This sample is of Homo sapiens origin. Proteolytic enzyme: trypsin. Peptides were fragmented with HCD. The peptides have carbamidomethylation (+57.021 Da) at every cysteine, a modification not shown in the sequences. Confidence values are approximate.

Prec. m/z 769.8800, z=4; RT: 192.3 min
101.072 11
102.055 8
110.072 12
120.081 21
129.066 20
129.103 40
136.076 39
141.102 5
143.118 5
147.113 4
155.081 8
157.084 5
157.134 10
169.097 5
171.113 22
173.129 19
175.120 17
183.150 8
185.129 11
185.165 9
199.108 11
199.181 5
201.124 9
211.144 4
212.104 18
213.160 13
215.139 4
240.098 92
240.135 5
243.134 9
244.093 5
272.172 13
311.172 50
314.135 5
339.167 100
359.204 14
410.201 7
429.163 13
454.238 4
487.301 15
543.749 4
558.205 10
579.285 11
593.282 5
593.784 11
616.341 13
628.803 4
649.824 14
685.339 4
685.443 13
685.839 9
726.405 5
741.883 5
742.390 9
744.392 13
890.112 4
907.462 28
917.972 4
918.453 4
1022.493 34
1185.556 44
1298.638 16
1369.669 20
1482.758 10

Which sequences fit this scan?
{"(pyro)-QQVAPTDDETGKELVLALYDYQEKSPR": "99%"}

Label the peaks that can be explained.
101.072 immonium Q, 102.055 immonium E, 136.076 immonium Y, 141.102 internal AP-28, 143.118 internal VA-28, 157.134 internal LA-28, 169.097 internal AP, 171.113 internal VA, 175.120 y1, 185.129 internal LA, 185.165 internal LV-28, 199.108 internal PT, 212.104 a2, 213.160 internal LV, 215.139 internal EL-28, 240.098 b2, 243.134 internal EL, 272.172 y2, 311.172 a3, 314.135 internal PTD, 339.167 b3, 359.204 y3, 410.201 b4, 429.163 internal PTDD, 454.238 y7(2+), 487.301 y4, 558.205 internal PTDDE, 593.282 y9(2+), 616.341 y5, 649.824 y10(2+), 685.339 y11(2+), 741.883 y12(2+), 742.390 y12(2+) 13C, 744.392 y6, 907.462 y7, 1022.493 y8, 1185.556 y9, 1298.638 y10, 1369.669 y11, 1482.758 y12

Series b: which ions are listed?
b2, b3 and b4.

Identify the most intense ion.
m/z: 339.167 | Ion: b3 | Description: the first 3 residues (QQV), charge 1+

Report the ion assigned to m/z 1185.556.
The ion y9 accounts for m/z 1185.556: the last 9 residues (YDYQEKSPR), charge 1+.

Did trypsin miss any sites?
2 missed, following K12 and K24.